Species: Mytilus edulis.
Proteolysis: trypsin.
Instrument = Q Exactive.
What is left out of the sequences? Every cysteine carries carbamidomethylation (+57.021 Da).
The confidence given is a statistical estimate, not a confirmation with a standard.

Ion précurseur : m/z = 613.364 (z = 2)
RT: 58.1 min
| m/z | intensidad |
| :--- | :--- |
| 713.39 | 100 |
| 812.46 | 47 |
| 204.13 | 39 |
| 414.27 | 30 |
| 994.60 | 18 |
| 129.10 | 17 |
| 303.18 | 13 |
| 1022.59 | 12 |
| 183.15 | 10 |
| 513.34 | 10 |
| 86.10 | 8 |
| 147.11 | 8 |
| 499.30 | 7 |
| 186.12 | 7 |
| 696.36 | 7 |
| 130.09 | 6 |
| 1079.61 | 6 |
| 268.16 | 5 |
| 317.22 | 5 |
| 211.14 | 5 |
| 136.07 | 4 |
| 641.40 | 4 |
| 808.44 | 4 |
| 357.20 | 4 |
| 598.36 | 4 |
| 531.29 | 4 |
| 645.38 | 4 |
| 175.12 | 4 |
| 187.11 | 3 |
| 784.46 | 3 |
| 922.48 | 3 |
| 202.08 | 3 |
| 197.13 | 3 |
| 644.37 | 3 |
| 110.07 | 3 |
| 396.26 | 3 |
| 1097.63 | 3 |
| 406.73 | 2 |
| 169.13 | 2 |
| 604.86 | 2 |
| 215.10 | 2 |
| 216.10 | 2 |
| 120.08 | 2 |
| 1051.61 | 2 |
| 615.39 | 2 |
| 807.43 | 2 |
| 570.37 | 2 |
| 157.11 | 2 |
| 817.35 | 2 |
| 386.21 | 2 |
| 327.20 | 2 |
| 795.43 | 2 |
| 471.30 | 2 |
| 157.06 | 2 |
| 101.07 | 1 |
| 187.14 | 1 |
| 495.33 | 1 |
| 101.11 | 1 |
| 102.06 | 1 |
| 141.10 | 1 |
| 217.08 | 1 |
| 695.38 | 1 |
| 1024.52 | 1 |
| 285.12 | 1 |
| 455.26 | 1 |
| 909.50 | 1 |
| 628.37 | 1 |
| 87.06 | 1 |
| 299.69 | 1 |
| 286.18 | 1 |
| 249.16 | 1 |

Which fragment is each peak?
713.39 = b7, 812.46 = b8, 204.13 = y2, 414.27 = y4, 994.60 = a10, 129.10 = y1-H2O, 1022.59 = b10, 183.15 = int PI-CO, 513.34 = y5, 86.10 = Imm-L/I, 147.11 = y1, 499.30 = b5, 186.12 = y2-H2O, 696.36 = b7-NH3, 130.09 = y1-NH3, 1079.61 = b11, 268.16 = int PIG, 317.22 = y3, 211.14 = int PI, 357.20 = b7²⁺, 598.36 = b6, 187.11 = y2-NH3, 784.46 = a8, 197.13 = int VP, 396.26 = y4-H2O, 406.73 = b8²⁺, 169.13 = int VP-CO, 215.10 = int VD, 1051.61 = y11-H2O, 570.37 = a6, 386.21 = b4, 795.43 = b8-NH3, 471.30 = a5, 101.11 = Imm-K, 695.38 = b7-H2O, 455.26 = b9²⁺, 628.37 = y6, 299.69 = b6²⁺

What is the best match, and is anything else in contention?
RTGAIVDVPIGK (99%)

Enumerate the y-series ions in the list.
y1, y2, y3, y4, y5 and y6.

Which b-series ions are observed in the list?
b4, b5, b6, b7, b8, b9, b10 and b11.

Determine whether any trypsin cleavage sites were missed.
missed=1; after R1.

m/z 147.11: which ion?
The peak at m/z 147.11 is assigned to y1, which represents the last residue (K), charge 1+.